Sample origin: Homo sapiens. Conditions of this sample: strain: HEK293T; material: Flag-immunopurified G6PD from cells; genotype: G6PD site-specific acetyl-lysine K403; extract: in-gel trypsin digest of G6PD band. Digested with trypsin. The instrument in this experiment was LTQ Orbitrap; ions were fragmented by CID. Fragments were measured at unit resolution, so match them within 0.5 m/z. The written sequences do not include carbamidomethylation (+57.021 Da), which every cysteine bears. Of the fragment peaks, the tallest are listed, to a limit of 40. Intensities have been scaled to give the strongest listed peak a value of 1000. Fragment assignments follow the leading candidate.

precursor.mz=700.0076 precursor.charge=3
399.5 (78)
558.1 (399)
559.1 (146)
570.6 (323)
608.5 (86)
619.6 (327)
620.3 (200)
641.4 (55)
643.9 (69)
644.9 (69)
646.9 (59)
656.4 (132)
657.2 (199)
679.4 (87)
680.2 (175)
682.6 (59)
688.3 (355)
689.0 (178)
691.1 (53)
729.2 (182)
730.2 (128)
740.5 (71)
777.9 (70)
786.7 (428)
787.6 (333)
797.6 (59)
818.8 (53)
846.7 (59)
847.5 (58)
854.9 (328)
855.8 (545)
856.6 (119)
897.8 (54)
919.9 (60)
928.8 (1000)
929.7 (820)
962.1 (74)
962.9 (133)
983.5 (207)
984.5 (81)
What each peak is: nothing assigned
Call: unknown